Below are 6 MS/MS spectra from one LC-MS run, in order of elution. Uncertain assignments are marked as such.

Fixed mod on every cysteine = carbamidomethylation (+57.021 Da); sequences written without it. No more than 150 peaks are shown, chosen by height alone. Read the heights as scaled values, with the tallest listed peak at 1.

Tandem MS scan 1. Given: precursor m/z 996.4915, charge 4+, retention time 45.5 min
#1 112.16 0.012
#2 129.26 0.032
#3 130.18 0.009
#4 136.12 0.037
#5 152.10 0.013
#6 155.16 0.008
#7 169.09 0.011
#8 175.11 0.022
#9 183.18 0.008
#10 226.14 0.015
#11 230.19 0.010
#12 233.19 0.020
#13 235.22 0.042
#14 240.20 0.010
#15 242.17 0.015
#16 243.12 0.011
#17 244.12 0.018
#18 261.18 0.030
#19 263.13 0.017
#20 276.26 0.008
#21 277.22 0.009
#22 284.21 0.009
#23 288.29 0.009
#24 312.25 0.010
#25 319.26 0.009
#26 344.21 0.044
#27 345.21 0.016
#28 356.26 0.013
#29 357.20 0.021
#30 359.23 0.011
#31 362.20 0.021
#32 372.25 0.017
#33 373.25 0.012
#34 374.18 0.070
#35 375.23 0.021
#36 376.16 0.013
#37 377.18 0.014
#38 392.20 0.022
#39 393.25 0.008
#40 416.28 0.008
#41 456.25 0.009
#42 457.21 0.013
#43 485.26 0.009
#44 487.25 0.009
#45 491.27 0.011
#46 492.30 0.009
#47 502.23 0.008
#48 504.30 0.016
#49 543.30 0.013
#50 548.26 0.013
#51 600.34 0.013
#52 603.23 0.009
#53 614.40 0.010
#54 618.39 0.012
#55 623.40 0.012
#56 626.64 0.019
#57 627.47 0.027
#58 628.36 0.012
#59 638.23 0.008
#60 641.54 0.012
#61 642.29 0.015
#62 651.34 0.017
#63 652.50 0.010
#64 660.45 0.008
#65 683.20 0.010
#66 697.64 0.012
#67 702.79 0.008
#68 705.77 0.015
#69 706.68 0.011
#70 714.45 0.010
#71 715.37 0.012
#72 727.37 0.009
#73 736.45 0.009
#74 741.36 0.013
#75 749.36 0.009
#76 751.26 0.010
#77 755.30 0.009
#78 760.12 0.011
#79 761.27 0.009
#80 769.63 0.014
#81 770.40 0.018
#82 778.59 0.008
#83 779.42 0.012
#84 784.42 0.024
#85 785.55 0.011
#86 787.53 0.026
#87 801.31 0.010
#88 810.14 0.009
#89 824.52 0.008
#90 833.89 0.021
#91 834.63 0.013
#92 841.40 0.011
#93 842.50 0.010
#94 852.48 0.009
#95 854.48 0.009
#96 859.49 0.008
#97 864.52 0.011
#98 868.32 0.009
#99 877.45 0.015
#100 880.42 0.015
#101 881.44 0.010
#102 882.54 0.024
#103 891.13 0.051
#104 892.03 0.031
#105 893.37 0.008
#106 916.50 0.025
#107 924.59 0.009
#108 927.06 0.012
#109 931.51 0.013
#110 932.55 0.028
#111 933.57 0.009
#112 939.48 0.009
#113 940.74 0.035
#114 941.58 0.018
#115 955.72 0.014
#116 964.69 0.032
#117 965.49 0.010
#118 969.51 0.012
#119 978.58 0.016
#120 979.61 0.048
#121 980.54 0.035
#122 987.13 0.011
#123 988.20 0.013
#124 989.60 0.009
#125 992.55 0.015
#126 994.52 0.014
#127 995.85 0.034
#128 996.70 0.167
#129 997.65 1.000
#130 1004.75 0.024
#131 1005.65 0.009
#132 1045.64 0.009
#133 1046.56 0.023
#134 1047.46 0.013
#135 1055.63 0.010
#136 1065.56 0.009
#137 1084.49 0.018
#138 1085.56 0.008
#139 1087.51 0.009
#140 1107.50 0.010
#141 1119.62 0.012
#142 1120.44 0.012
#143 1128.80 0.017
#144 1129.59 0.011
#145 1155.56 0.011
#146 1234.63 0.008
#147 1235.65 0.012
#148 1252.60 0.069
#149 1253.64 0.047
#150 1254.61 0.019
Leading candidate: YVEVHRPLSAEEQQNVQTM(+15.99)PYTLPAGFTQFKDNK selected as M+1 (0.60) / YVEVHRPLSAEEQQN(+0.98)VQTM(+15.99)PYTLPAGFTQFKDNK (0.10) / YVEVHRPLSAEEQ(+0.98)QNVQTM(+15.99)PYTLPAGFTQFKDNK (0.05) / YVEVHRPLSAEEQQNVQ(+0.98)TM(+15.99)PYTLPAGFTQFKDNK (0.05) / anything else (0.20)
Fragment ions (top candidate): b3-H2O at 374.18, y11 at 1252.60, b15++ at 891.13, y11 isotope at 1253.64, a2 at 235.22, imm. Y at 136.12, b16++ at 940.74, y2 at 261.18, b6 at 784.42, b17++ at 1004.75, b3 at 392.20, b3-H2O isotope at 375.23, y9 at 1084.49, b19++ at 1128.80, y5 at 651.34, b2 at 263.13, y4 at 504.30, y7 at 880.42, y17++ at 988.20, b11++ at 641.54, y6 at 779.42, y10 at 1155.56, b6 isotope at 785.55, b4 at 491.27, b3 isotope at 393.25, y9 isotope at 1085.56

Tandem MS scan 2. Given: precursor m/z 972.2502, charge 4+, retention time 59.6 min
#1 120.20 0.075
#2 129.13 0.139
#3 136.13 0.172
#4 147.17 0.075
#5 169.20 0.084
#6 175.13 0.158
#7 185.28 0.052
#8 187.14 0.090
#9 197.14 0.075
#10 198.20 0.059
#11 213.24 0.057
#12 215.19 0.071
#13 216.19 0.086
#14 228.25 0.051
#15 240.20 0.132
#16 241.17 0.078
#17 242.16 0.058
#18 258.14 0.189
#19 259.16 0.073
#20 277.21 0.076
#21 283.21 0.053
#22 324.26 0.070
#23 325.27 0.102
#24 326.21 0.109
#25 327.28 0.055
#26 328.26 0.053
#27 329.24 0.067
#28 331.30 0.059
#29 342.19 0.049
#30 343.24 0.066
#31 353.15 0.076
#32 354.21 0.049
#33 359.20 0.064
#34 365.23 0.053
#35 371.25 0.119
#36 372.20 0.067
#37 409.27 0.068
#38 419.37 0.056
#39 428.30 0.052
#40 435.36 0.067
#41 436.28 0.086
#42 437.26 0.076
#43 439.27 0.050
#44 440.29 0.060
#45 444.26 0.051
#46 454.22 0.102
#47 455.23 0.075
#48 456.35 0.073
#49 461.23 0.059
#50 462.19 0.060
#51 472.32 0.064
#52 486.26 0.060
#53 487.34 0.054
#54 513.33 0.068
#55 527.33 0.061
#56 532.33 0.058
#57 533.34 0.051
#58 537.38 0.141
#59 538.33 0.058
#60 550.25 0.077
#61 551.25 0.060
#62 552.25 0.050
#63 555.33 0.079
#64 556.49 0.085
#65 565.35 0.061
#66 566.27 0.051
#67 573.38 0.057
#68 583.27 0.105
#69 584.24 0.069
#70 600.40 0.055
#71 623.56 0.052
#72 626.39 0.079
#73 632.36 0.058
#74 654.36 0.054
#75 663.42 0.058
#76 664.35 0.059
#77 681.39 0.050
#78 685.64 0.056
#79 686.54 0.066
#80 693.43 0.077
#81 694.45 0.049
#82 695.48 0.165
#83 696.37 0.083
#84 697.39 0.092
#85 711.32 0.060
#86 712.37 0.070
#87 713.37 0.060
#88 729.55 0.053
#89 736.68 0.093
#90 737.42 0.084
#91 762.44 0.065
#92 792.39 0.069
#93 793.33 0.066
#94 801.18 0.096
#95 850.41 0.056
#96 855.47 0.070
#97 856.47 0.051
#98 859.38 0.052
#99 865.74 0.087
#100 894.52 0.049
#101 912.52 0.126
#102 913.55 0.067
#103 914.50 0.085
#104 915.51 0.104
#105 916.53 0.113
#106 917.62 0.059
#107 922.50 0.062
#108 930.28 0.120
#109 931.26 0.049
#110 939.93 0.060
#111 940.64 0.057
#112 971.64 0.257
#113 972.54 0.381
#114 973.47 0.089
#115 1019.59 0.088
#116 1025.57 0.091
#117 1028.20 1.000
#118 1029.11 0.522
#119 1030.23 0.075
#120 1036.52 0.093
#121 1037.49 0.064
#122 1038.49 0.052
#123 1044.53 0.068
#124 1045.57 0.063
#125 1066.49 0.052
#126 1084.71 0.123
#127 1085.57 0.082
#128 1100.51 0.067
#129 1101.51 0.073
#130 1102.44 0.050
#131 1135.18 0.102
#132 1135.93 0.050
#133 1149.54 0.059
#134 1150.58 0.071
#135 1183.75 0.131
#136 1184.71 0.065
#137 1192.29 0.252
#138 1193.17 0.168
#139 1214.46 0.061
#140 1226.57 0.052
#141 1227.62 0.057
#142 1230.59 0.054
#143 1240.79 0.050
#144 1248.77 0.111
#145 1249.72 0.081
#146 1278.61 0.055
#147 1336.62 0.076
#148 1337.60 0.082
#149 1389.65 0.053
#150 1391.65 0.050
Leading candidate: KGGVNVAAGTGISNYINTIPVEEQPEYPGNLELERR selected as M+1 (0.75) / KGGVNVAAGTGISNYIN(+0.98)TIPVEEQPEYPGNLELERR (0.05) / KGGVNVAAGTGISN(+0.98)YINTIPVEEQPEYPGNLELERR (0.05) / anything else (0.15)
Fragment ions (top candidate): y17++ at 1028.20, y20++ at 1192.29, imm. Y at 136.13, b15++ at 695.48, y1 at 175.13, b6-H2O at 537.38, b11 at 912.52, y18++ at 1084.71, y15++ at 930.28, y21++ at 1248.77, b4-NH3 at 325.27, y19++ at 1135.18, y13++ at 801.18, b8 at 697.39, b12 at 1025.57, y14++ at 865.74, b7 at 626.39, a3 at 215.19, b10 at 855.47, b11 isotope at 913.55, y2 at 331.30, y4 at 573.38, b15 at 1389.65, b14 at 1226.57, b4 at 342.19

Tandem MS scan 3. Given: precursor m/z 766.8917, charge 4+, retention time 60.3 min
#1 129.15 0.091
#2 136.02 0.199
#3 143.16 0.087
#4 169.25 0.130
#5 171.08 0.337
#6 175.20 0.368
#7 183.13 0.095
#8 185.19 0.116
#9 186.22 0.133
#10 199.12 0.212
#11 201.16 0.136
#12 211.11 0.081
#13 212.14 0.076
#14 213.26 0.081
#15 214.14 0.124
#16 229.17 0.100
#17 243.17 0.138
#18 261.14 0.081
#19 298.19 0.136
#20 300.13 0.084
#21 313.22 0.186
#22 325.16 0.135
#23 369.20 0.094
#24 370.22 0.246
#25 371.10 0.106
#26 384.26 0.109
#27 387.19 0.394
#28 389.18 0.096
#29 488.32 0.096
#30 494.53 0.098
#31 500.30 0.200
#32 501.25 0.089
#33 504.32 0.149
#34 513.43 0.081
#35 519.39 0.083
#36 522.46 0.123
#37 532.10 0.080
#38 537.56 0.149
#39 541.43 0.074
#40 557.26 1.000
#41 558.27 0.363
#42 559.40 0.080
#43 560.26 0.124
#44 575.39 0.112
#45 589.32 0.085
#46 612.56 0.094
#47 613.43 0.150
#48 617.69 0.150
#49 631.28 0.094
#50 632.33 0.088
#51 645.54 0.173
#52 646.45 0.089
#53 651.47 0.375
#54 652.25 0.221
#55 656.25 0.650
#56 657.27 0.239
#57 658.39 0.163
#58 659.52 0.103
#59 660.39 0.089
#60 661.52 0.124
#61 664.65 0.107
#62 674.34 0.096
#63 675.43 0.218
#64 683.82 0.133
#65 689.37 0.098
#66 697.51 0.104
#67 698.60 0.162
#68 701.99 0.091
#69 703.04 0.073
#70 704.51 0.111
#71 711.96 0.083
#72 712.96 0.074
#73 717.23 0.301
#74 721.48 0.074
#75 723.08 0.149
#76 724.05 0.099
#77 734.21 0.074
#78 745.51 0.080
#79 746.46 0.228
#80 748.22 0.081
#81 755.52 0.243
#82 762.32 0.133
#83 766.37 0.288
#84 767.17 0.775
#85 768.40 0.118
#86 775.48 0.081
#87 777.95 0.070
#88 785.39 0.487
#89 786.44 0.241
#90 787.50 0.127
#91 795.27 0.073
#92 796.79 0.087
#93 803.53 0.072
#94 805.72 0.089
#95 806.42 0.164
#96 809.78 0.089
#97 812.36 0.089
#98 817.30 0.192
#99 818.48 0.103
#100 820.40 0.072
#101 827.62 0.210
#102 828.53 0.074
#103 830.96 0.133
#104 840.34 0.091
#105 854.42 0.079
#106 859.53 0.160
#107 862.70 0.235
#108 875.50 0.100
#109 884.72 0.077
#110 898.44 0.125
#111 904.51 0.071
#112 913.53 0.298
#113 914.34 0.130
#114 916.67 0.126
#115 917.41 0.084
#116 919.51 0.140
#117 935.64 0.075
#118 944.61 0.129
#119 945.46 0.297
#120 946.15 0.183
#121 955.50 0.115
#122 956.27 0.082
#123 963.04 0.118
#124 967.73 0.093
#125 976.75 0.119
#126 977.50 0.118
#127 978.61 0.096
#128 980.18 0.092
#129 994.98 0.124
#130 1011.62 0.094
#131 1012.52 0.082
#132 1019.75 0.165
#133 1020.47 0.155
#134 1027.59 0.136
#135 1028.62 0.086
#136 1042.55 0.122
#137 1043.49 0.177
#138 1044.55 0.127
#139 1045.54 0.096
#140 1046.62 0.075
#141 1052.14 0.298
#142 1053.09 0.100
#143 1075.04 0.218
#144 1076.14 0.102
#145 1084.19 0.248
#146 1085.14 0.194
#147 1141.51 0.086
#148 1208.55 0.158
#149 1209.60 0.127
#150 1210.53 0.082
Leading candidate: TPVM(+15.99)DALW(+3.99)ANRPHTLIDASGLEVGLPDR (0.75) / anything else (0.25)
Fragment ions: y5 at 557.26, y6 at 656.25, y7 at 785.39, y3 at 387.19, b17+++ at 651.47, y1 at 175.20, y5 isotope at 558.27, a2 at 171.08, b20++ at 1084.19, b13++ at 755.52, y7 isotope at 786.44, y6 isotope at 657.27, b2 at 199.12, y4 at 500.30, b3 at 298.19, y8 at 898.44, b5 at 560.26, y10 at 1042.55, y9 at 955.50, b6 at 631.28, y3-H2O at 369.20, y4 isotope at 501.25

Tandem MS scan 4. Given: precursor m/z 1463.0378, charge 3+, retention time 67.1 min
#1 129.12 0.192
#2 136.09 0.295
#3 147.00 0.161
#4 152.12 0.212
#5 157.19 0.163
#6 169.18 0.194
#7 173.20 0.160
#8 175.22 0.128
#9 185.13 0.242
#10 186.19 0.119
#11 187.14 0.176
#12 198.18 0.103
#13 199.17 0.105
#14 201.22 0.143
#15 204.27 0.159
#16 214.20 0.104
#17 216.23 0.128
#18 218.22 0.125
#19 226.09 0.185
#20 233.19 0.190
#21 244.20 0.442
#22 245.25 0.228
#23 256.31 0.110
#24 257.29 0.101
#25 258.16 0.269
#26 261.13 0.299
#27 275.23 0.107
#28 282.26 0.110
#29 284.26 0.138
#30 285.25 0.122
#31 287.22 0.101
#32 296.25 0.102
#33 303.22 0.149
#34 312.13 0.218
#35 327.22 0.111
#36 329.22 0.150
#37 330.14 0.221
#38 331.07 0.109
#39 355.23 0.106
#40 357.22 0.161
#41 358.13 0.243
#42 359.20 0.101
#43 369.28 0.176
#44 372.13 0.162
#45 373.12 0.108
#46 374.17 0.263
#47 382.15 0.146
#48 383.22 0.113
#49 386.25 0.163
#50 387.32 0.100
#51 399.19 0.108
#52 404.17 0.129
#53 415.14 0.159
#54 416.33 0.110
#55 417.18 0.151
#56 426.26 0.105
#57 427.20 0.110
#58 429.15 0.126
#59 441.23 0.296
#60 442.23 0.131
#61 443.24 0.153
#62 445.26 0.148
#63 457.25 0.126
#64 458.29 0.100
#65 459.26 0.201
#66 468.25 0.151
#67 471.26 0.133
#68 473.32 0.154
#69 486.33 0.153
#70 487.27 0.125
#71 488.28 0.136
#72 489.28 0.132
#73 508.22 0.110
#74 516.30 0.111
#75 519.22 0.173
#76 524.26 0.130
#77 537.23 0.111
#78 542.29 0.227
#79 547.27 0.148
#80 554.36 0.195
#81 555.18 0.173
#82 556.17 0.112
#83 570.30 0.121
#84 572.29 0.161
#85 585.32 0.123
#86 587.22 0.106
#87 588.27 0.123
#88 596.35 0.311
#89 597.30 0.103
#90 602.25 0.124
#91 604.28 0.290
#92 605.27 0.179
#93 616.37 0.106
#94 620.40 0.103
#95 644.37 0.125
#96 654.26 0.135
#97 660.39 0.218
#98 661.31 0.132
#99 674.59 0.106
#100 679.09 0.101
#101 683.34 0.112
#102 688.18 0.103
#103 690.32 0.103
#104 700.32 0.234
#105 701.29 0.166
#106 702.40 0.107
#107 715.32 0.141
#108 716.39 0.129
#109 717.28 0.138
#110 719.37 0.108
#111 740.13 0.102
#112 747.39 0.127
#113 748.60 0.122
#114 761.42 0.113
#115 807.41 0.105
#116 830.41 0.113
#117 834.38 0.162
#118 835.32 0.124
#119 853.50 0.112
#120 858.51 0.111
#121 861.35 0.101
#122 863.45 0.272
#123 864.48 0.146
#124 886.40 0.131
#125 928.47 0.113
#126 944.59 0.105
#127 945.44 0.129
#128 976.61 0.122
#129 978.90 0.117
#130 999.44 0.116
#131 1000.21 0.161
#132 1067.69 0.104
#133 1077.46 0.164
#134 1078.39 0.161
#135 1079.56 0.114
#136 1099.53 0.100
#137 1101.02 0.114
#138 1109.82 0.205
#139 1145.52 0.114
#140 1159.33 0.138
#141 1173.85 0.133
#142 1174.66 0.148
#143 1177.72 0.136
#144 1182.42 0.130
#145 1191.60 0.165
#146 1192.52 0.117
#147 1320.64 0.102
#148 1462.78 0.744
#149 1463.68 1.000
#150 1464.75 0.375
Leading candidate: ALSQFM(+15.99)LDLHTEQHGYSEN(+0.98)YVPYLVNQDTLYGTGQLPK (0.40) / ALSQFM(+15.99)LDLHTEQHGYSENYVPYLVNQDTLYGTGQLPK selected as M+1 (0.35) / ALSQFM(+15.99)LDLHTEQ(+0.98)HGYSENYVPYLVNQDTLYGTGQLPK (0.05) / anything else (0.20)
Fragment ions (top candidate): y2 at 244.20, imm. Y at 136.09, y8 at 863.45, b2 at 185.13, y7 at 700.32, y5 at 542.29, y1-H2O at 129.12, b20++ at 1191.60, y10 at 1077.46, a2 at 157.19, b14++ at 834.38, y3 at 357.22, y1 at 147.00, b5 at 547.27, y8 isotope at 864.48, y5-H2O at 524.26, y9 at 976.61, b19-H2O++ at 1101.02, y7-NH3 at 683.34, b7 at 807.41, b16++ at 944.59, y12 at 1320.64

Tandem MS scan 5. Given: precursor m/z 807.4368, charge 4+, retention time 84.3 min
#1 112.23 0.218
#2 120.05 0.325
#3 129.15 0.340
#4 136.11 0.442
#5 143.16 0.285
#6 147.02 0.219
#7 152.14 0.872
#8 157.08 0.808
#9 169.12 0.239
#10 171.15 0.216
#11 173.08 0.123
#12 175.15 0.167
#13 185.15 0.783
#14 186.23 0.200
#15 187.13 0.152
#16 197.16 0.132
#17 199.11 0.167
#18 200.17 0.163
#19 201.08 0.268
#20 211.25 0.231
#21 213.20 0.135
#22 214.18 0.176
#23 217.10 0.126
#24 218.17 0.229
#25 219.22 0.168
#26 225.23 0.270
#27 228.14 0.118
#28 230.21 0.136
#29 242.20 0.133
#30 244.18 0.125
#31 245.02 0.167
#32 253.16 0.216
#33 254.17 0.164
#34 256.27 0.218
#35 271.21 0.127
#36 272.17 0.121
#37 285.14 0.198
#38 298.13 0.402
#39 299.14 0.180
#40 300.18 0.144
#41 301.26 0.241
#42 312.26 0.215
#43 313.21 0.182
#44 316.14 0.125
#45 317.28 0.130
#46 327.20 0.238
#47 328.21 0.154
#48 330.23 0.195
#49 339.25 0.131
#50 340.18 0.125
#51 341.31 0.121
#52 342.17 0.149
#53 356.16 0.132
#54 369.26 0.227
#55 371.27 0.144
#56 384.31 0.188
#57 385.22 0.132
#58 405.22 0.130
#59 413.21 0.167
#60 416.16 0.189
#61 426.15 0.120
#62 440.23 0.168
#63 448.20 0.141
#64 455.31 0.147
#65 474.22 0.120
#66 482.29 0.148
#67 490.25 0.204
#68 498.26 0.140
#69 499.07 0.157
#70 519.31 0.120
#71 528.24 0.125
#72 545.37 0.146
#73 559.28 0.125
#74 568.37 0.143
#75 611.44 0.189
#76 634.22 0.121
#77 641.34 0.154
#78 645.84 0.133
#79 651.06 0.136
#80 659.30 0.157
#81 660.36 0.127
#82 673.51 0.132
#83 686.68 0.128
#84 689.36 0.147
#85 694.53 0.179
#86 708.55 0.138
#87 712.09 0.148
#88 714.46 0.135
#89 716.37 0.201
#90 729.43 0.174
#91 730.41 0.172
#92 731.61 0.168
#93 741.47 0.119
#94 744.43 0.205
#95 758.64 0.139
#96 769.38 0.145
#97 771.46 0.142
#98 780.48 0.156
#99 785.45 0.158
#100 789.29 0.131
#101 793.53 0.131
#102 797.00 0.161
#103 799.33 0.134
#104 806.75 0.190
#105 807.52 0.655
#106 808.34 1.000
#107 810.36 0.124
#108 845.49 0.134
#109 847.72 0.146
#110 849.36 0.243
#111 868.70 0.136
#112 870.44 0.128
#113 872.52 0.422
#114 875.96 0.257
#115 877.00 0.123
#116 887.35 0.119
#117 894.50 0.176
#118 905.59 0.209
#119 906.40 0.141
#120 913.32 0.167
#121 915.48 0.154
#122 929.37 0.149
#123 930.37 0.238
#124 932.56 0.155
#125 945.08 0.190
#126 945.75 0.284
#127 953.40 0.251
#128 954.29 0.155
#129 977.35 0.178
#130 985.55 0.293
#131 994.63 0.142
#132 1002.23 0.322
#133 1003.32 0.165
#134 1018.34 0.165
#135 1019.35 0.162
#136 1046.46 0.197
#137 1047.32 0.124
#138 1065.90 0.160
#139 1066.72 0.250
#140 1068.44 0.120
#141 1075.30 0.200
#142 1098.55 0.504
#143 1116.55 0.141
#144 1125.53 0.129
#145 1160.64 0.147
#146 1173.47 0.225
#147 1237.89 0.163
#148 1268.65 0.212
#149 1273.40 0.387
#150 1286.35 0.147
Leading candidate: AILAAAGIAEDVKISELSEGQIDTLRDEVAK selected as M+1 (0.80) / anything else (0.20)
Fragment ions: a2 at 157.08, b2 at 185.15, b3 at 298.13, y23++ at 1273.40, y1-H2O at 129.15, y18++ at 1002.23, y17++ at 945.75, y2 at 218.17, b4 at 369.26, y1 at 147.02, y9 at 1046.46, b5 at 440.23, y22++ at 1237.89, b7 at 568.37, y3 at 317.28, y9 isotope at 1047.32

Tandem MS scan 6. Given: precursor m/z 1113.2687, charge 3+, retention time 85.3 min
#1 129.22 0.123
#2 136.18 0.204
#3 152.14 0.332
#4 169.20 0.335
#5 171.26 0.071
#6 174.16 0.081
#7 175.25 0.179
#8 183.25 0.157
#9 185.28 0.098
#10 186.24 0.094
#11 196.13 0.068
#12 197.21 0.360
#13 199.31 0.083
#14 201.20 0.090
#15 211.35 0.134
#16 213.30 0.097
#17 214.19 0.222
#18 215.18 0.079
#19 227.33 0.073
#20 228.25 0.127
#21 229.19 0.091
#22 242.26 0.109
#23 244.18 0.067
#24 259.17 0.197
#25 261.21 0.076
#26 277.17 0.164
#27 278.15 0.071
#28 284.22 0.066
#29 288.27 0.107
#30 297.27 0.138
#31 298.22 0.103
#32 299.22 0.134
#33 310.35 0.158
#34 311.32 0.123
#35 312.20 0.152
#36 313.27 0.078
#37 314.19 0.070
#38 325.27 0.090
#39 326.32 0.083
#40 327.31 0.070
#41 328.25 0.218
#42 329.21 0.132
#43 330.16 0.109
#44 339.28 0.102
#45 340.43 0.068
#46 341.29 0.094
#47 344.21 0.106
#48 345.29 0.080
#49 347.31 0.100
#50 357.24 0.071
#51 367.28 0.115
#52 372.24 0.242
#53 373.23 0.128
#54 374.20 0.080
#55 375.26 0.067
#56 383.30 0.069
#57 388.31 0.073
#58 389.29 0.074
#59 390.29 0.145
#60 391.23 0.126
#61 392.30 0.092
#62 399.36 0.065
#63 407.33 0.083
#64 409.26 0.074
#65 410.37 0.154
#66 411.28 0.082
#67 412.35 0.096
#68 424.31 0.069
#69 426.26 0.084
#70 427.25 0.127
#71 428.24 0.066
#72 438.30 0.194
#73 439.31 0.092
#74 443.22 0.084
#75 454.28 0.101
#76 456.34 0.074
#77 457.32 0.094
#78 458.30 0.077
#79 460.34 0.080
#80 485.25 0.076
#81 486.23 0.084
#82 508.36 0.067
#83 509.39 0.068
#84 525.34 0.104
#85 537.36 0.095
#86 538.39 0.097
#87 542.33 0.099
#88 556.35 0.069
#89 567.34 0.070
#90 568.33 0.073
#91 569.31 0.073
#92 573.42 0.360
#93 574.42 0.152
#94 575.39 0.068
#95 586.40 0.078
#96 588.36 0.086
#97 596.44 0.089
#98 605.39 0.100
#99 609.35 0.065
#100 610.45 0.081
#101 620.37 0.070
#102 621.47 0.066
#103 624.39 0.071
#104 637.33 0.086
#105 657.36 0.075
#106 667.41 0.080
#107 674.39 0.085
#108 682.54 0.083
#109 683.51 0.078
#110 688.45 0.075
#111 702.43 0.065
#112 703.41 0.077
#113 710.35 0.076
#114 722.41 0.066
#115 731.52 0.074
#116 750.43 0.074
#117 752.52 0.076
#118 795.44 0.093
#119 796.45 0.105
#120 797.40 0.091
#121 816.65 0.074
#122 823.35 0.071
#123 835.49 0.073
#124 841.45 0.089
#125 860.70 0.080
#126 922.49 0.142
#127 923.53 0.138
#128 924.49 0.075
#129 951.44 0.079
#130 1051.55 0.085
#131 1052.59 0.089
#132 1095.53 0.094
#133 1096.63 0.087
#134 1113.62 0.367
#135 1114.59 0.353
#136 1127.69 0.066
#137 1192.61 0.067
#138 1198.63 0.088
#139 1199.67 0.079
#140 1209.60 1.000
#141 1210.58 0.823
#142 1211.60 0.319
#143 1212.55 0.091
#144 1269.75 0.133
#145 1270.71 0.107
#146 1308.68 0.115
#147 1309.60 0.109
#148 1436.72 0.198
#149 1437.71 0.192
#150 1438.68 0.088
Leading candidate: VNNVDPAKLQESSPLPVLGAVPW(+3.99)SFDLIATR (0.90)
Modifications: oxidation to kynurenine on W23
Explained intensity: 28%
Stretches of unproven order: V1-N2, P6-A7, K8-L18, G19-A20, P22-W23, A29-T30
Fragment ions: y10 at 1209.60, y10 isotope at 1210.58, y5 at 573.42, b2-NH3 at 197.21, b2 at 214.19, b3 at 328.25, y13 at 1436.72, y2-NH3 at 259.17, y13 isotope at 1437.71, y1 at 175.25, y5 isotope at 574.42, y8 at 922.49, b4 at 427.25, y11 at 1308.68, y11 isotope at 1309.60, y3 at 347.31, b5 at 542.33, y4 at 460.34, b7 at 710.35, y6 at 688.45, y7 at 835.49, y5-NH3 at 556.35, b2-H2O at 196.13, y10-NH3 at 1192.61

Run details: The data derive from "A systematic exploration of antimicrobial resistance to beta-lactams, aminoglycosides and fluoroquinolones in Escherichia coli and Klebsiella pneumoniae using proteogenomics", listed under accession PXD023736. Derived from Escherichia coli. Recorded for this sample: material: cell pellet; medium: Mueller-Hinton II broth; time: overnight culture. Proteins were proteolysed with trypsin. Acquired on Orbitrap Fusion Lumos with HCD. MS2 resolution: low (0.5 m/z tolerance).